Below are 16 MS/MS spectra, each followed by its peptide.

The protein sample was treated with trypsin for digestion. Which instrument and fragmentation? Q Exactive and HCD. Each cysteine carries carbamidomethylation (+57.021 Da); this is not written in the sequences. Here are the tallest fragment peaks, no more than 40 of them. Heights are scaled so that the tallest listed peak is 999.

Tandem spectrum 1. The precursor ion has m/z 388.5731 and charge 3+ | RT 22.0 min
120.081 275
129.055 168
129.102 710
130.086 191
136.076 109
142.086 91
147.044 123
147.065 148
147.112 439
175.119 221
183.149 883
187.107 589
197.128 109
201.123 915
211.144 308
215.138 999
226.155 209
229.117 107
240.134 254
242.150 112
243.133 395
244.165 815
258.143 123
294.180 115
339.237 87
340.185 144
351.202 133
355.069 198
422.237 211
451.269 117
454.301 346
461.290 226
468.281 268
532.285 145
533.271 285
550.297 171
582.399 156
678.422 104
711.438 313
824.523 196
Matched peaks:
* 147.112 = y1
* 244.165 = y2
* 454.301 = y4
* 582.399 = y5
* 711.438 = y6
* 824.523 = y7
* 461.290 = y8++
* 243.133 = b2
* 340.185 = b3
* 129.102 = y1-H2O
* 130.086 = y1-NH3
* 226.155 = y2-H2O
* 339.237 = y3-H2O
* 215.138 = a2
* 468.281 = internal-PIEK
What it could be:
* LEPIEKPLPK (99%)

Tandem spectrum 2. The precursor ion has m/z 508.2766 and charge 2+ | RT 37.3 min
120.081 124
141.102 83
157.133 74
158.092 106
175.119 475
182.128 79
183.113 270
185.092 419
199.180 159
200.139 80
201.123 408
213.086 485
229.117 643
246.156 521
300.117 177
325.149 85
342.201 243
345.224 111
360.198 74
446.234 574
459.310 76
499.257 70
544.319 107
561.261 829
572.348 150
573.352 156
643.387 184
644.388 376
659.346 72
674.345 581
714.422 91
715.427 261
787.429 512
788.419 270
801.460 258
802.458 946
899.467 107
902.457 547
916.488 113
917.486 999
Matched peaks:
* 175.119 = y1
* 246.156 = y2
* 446.234 = y4
* 561.261 = y5
* 674.345 = y6
* 787.429 = y7
* 902.457 = y8
* 229.117 = b2
* 342.201 = b3
* 158.092 = y1-NH3
* 201.123 = a2
What it could be:
* IDLLDAEAR (99%)

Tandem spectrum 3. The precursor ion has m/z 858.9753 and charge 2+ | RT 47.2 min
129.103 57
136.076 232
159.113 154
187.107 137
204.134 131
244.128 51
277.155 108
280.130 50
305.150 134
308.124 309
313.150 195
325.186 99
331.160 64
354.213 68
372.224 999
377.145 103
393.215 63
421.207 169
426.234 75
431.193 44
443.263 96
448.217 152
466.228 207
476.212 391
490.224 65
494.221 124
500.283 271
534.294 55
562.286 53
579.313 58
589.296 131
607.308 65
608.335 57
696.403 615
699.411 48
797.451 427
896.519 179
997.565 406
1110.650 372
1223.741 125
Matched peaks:
* 204.134 = y2
* 372.224 = y4
* 443.263 = y5
* 500.283 = y6
* 696.403 = y8
* 797.451 = y9
* 896.519 = y10
* 997.565 = y11
* 1110.650 = y12
* 1223.741 = y13
* 187.107 = b2
* 331.160 = b4
* 494.221 = b5
* 607.308 = b6
* 129.103 = y1-H2O
* 354.213 = y4-H2O
* 426.234 = y5-NH3
* 313.150 = b4-H2O
* 476.212 = b5-H2O
* 589.296 = b6-H2O
* 159.113 = a2
* 466.228 = a5
* 579.313 = a6
* 244.128 = internal-VSG
* 277.155 = internal-YI
* 308.124 = internal-SGY
* 325.186 = internal-PVGA
* 421.207 = internal-SGYI
* 136.076 = immonium Y
What it could be:
* SVSGYIITVTPVGAPAGK (90%)

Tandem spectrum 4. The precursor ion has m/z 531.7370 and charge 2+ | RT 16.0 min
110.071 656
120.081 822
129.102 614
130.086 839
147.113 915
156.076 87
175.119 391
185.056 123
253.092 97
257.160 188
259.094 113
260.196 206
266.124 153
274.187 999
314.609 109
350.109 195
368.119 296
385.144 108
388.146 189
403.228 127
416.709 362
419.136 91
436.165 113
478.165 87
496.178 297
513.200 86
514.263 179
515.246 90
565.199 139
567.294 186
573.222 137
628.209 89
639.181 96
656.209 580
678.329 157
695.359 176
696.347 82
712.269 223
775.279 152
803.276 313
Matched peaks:
* 147.113 = y1
* 260.196 = y2
* 567.294 = y4
* 695.359 = y5
* 416.709 = y6++
* 368.119 = b3
* 496.178 = b4
* 656.209 = b5
* 803.276 = b6
* 129.102 = y1-H2O
* 130.086 = y1-NH3
* 678.329 = y5-NH3
* 350.109 = b3-H2O
* 478.165 = b4-H2O
* 639.181 = b5-NH3
* 628.209 = a5
* 775.279 = a6
* 253.092 = internal-DH
* 266.124 = internal-HQ
* 436.165 = internal-QCF
* 573.222 = internal-HQCF
* 110.071 = immonium H
* 120.081 = immonium F
What it could be:
* DDHQCFIK (99%)

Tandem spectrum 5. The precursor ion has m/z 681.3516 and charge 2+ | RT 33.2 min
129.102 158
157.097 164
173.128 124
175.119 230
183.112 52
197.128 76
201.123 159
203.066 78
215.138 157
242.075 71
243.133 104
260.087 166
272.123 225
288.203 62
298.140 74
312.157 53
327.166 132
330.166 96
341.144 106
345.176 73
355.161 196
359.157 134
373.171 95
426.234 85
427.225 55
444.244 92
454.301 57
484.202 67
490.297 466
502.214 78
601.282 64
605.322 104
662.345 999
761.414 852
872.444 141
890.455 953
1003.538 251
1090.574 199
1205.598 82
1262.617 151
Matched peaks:
* 175.119 = y1
* 288.203 = y2
* 490.297 = y4
* 605.322 = y5
* 662.345 = y6
* 761.414 = y7
* 890.455 = y8
* 1003.538 = y9
* 1090.574 = y10
* 1205.598 = y11
* 1262.617 = y12
* 157.097 = b2
* 272.123 = b3
* 359.157 = b4
* 601.282 = b6
* 872.444 = y8-H2O
* 341.144 = b4-H2O
* 129.102 = a2
* 173.128 = internal-SL-CO
* 183.112 = internal-SL-H2O
* 197.128 = internal-TL-H2O
* 201.123 = internal-SL
* 203.066 = internal-DS
* 215.138 = internal-TL
* 242.075 = internal-GDS-H2O
* 243.133 = internal-LE
* 260.087 = internal-GDS
* 312.157 = internal-SLE-H2O
* 330.166 = internal-SLE
* 373.171 = internal-GDSL
What it could be:
* VGDSLEVGDTTLR (99%)

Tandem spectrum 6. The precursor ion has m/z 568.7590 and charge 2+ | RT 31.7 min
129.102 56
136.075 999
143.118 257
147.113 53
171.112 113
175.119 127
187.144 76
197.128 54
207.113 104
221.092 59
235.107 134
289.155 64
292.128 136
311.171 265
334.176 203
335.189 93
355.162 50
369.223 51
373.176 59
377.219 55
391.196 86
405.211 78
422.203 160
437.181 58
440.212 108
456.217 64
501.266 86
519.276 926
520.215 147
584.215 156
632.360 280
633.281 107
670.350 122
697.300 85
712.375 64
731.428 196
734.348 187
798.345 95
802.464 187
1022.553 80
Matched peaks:
* 175.119 = y1
* 437.181 = y3
* 584.215 = y4
* 697.300 = y5
* 798.345 = y6
* 456.217 = y7++
* 440.212 = b5
* 520.215 = y4-CH4SO
* 734.348 = y6-CH4SO
* 422.203 = b5-H2O
What it could be:
* [Gln->pyro-Glu]-QGGITLM[Oxidation]M[Oxidation]DR (90%)

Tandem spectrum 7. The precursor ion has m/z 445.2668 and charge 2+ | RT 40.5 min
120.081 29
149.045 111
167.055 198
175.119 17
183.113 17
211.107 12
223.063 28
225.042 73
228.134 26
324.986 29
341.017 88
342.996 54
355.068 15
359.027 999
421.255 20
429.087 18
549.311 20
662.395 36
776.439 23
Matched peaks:
* 175.119 = y1
* 421.255 = y3
* 549.311 = y4
* 662.395 = y5
* 776.439 = y6
* 228.134 = b2
* 211.107 = b2-NH3
* 120.081 = immonium F
What it could be:
* LNLQVFR (90%)

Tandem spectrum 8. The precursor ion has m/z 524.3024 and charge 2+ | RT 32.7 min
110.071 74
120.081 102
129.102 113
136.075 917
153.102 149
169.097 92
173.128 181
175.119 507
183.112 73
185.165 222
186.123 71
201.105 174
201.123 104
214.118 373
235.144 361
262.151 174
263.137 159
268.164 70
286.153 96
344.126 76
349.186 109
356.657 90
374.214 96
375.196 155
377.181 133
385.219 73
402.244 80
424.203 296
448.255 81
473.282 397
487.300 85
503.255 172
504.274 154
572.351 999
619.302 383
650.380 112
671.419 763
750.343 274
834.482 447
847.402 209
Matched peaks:
* 175.119 = y1
* 402.244 = y3
* 473.282 = y4
* 572.351 = y5
* 671.419 = y6
* 834.482 = y7
* 214.118 = b3
* 377.181 = b4
* 385.219 = y3-NH3
* 186.123 = a3
* 349.186 = a4
* 235.144 = internal-VY-CO
* 263.137 = internal-VY
* 136.075 = immonium Y
What it could be:
* GGVYVVANIR (99%)

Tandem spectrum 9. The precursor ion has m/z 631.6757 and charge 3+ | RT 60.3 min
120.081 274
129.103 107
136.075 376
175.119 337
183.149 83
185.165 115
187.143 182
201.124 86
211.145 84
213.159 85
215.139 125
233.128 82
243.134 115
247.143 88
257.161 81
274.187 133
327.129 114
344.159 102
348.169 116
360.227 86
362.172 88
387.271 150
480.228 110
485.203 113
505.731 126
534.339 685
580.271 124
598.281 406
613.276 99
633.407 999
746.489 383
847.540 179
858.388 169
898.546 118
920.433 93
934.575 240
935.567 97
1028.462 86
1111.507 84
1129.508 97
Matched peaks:
* 175.119 = y1
* 274.187 = y2
* 387.271 = y3
* 534.339 = y4
* 633.407 = y5
* 746.489 = y6
* 847.540 = y7
* 934.575 = y8
* 211.145 = b2
* 598.281 = b6
* 257.161 = y2-NH3
* 580.271 = b6-H2O
* 1028.462 = b10-H2O
* 1129.508 = b11-H2O
* 183.149 = a2
* 185.165 = internal-IV-CO
* 187.143 = internal-TI-CO
* 213.159 = internal-IV
* 215.139 = internal-TI
* 247.143 = internal-VF
* 327.129 = internal-PDN
* 344.159 = internal-PYT-H2O
* 360.227 = internal-IVF
* 362.172 = internal-PYT
* 120.081 = immonium F
* 136.075 = immonium Y
What it could be:
* LPDNSAPYTSTIVFLVR (99%)

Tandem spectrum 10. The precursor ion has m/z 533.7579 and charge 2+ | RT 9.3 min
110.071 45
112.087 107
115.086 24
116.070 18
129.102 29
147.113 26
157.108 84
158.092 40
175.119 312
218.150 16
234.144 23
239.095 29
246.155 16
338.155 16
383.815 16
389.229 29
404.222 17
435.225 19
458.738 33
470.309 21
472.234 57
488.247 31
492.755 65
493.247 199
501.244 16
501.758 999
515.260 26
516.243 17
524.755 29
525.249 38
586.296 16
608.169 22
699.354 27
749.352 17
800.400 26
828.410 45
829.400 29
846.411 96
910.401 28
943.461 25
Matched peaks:
* 175.119 = y1
* 910.401 = y8
* 157.108 = y1-H2O
* 158.092 = y1-NH3
* 586.296 = y6-CH4SO
* 846.411 = y8-CH4SO
* 338.155 = b6-NH3++
* 699.354 = b7-CH4SO
* 389.229 = a3
* 501.758 = p-CH4SO++
* 524.755 = p-H2O++
* 525.249 = p-NH3++
* 112.087 = immonium R-NH3
What it could be:
* RPYGAM[Oxidation]AER (90%)

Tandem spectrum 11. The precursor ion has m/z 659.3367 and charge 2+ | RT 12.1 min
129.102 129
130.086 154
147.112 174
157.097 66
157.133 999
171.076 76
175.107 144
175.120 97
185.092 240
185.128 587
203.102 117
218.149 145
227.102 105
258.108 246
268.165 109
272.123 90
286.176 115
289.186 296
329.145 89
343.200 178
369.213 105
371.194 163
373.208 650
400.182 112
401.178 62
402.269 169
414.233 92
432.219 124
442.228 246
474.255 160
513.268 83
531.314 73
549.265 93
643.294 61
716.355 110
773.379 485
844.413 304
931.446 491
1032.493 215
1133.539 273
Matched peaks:
* 147.112 = y1
* 373.208 = y3
* 773.379 = y7
* 931.446 = y9
* 1032.493 = y10
* 1133.539 = y11
* 185.128 = b2
* 286.176 = b3
* 474.255 = b5
* 716.355 = b8
* 844.413 = b9
* 129.102 = y1-H2O
* 130.086 = y1-NH3
* 268.165 = b3-H2O
* 369.213 = b4-H2O
* 157.133 = a2
* 175.107 = internal-TT-CO
* 185.092 = internal-TT-H2O
* 203.102 = internal-TT
* 227.102 = internal-PE
* 401.178 = internal-GNQT
What it could be:
* AITTSAGNQTPEK (99%)

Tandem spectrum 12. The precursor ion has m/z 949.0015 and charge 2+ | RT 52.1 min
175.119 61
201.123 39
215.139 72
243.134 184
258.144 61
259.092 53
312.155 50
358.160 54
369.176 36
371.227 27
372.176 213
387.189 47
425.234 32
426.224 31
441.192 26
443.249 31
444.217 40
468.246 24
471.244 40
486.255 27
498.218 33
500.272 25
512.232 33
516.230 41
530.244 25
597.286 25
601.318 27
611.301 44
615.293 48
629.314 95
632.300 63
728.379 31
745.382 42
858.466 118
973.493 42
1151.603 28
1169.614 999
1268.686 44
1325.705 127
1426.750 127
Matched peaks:
* 175.119 = y1
* 444.217 = y4
* 632.300 = y6
* 745.382 = y7
* 858.466 = y8
* 973.493 = y9
* 1169.614 = y11
* 1268.686 = y12
* 1325.705 = y13
* 1426.750 = y14
* 243.134 = b2
* 372.176 = b3
* 471.244 = b4
* 629.314 = b6
* 728.379 = b7
* 1151.603 = y11-H2O
* 611.301 = b6-H2O
* 215.139 = a2
* 443.249 = a4
* 601.318 = a6
* 201.123 = internal-VT
* 258.144 = internal-VTG
* 259.092 = internal-EE
* 312.155 = internal-PVD
* 358.160 = internal-EEV
* 387.189 = internal-EVTG
What it could be:
* IEEVTGVPVDIISTGPDR (99%)

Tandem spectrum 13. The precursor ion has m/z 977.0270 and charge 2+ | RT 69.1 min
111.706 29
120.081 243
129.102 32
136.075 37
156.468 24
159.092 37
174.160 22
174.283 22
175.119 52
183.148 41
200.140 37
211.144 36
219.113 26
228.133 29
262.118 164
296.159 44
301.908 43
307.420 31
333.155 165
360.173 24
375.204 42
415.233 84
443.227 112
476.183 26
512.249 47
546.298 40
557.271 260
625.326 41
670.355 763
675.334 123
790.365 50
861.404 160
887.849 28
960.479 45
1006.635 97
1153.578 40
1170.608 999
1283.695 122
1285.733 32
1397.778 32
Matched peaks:
* 175.119 = y1
* 546.298 = y5
* 675.334 = y6
* 790.365 = y7
* 861.404 = y8
* 960.479 = y9
* 1170.608 = y11
* 1283.695 = y12
* 296.159 = b3
* 443.227 = b4
* 557.271 = b5
* 670.355 = b6
* 1153.578 = y11-NH3
* 415.233 = a4
* 183.148 = internal-LP-CO
* 200.140 = internal-NL-CO
* 211.144 = internal-LP
* 219.113 = internal-AF
* 228.133 = internal-NL
* 262.118 = internal-FN
* 333.155 = internal-AFN
* 375.204 = internal-FNL
* 120.081 = immonium F
What it could be:
* [Gln->pyro-Glu]-QLAFNLLPLVADEQGSVR (99%)

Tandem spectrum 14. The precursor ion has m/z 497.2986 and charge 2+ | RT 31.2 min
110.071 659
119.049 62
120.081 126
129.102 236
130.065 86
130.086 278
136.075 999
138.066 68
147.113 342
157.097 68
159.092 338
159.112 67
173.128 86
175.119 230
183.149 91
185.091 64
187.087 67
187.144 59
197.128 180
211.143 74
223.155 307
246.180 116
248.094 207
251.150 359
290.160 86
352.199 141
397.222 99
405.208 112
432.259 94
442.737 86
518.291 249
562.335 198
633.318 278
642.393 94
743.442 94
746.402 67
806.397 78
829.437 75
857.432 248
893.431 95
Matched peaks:
* 147.113 = y1
* 246.180 = y2
* 432.259 = y3
* 642.393 = y5
* 743.442 = y6
* 251.150 = b2
* 352.199 = b3
* 562.335 = b5
* 129.102 = y1-H2O
* 130.086 = y1-NH3
* 223.155 = a2
* 183.149 = internal-PL-CO
* 211.143 = internal-PL
* 397.222 = internal-PLW
* 110.071 = immonium H
* 159.092 = immonium W
What it could be:
* HLTPLWVK (99%)

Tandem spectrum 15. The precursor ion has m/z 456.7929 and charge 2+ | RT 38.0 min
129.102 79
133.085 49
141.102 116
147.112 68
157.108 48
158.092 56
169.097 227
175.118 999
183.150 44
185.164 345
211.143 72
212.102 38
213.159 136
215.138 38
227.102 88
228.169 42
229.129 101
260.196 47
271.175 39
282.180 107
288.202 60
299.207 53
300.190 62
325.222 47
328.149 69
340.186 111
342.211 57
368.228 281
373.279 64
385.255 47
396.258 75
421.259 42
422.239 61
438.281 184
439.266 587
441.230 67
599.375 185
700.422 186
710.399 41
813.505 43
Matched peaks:
* 147.112 = y1
* 260.196 = y2
* 373.279 = y3
* 599.375 = y5
* 300.190 = y5++
* 700.422 = y6
* 813.505 = y7
* 213.159 = b2
* 129.102 = y1-H2O
* 185.164 = a2
* 328.149 = internal-TPE
* 340.186 = internal-PEL
* 441.230 = internal-LTPE
What it could be:
* VLTPELLK (99%)

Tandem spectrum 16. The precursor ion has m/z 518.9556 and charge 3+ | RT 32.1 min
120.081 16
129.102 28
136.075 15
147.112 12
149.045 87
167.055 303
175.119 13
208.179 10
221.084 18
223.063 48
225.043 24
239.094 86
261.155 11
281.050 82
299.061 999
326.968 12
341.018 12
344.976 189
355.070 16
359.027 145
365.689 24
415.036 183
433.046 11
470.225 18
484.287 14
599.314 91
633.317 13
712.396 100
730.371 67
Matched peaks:
* 147.112 = y1
* 261.155 = y2
* 633.317 = y5
* 730.371 = y6
* 365.689 = y6++
* 484.287 = b4
* 599.314 = b5
* 712.396 = b6
* 129.102 = y1-H2O
What it could be:
* DLRVDIIPDKENK (90%)